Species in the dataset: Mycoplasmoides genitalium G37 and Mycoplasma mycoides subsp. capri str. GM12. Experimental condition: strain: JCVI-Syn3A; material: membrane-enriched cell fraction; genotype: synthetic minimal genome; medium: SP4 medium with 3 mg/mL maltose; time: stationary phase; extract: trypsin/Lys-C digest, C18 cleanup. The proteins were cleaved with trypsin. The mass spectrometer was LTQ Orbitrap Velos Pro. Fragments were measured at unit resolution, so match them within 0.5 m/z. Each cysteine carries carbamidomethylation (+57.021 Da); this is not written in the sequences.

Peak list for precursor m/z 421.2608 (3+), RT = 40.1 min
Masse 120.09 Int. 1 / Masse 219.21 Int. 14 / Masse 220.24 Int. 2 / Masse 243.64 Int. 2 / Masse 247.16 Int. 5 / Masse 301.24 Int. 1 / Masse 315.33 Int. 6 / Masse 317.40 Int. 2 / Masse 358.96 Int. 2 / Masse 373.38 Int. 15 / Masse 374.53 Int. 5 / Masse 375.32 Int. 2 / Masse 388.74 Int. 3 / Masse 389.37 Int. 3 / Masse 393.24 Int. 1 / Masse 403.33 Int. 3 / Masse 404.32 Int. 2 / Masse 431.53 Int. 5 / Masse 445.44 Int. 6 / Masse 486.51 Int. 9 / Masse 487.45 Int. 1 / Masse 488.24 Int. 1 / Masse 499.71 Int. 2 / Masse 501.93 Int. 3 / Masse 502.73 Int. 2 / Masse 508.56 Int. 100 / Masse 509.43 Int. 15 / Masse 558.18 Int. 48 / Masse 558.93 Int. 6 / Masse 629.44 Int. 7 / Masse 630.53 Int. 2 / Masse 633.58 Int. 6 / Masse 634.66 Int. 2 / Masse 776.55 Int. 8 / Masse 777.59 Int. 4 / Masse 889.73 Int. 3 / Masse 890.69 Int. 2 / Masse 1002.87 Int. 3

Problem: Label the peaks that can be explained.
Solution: 373.38 y3, 486.51 y4, 633.58 y5, 508.56 y8²⁺, 558.18 y9²⁺, 247.16 b2, 403.33 b3, 629.44 b5, 315.33 b5²⁺, 776.55 b6, 388.74 b6²⁺, 889.73 b7, 445.44 b7²⁺, 1002.87 b8, 501.93 b8²⁺, 219.21 a2, 374.53 y3 isotope, 487.45 y4 isotope, 630.53 b5 isotope, 634.66 y5 isotope, 777.59 b6 isotope, 890.69 b7 isotope

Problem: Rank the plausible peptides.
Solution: FVRPEFILLK
P(correct): 0.99

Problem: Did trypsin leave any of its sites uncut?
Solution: None were missed.